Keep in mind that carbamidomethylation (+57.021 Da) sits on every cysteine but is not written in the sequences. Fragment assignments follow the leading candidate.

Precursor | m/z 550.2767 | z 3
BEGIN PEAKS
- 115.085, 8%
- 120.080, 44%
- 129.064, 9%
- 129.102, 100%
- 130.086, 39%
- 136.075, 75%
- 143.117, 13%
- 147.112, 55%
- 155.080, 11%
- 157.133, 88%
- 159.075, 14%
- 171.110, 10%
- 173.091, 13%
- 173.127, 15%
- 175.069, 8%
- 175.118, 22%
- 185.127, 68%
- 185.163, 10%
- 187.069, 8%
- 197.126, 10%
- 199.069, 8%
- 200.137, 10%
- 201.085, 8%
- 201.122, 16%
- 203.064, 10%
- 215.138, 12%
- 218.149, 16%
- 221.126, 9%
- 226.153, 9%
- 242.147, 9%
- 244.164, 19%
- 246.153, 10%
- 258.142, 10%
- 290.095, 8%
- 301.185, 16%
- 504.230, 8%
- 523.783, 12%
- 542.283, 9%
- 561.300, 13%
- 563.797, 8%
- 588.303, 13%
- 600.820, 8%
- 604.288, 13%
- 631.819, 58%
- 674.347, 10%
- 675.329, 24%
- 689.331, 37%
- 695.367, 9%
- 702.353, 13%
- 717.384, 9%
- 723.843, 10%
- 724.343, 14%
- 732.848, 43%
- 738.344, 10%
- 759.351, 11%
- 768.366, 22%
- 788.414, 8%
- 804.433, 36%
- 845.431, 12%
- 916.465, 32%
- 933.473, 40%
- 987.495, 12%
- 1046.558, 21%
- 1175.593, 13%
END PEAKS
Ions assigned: 129.102 is y1-18, 130.086 is y1-17, 136.075 is imm Y, 147.112 is y1, 155.080 is int(GP), 157.133 is a2, 159.075 is int(AS), 175.069 is int(SN(deam)-28), 185.127 is b2, 203.064 is int(SN(deam)), 226.153 is y2-18, 244.164 is y2, 290.095 is int(SN(deam)S), 301.185 is y3, 523.783 is y9^2, 561.300 is y5, 588.303 is y10^2, 631.819 is y11^2, 689.331 is y12^2, 723.843 is y13-18^2, 724.343 is y13-18^2+i, 732.848 is y13^2, 768.366 is y14^2, 804.433 is y7, 933.473 is y8, 1046.558 is y9, 1175.593 is y10
Suggested sequence: IASN(deam)SELESRPYGPK (0.99)
Order taken from the database: S9-R10, P11-Y12

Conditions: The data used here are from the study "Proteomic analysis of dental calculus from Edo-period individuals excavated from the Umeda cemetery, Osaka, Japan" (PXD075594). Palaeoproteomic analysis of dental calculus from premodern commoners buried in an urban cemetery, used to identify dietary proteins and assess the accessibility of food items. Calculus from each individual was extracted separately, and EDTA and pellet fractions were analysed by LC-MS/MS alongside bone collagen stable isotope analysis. Conditions of this sample: organism: Homo sapiens; material: dental calculus (archaeological). enzyme=trypsin. Precursors were fragmented using HCD; instrument: Q Exactive Plus.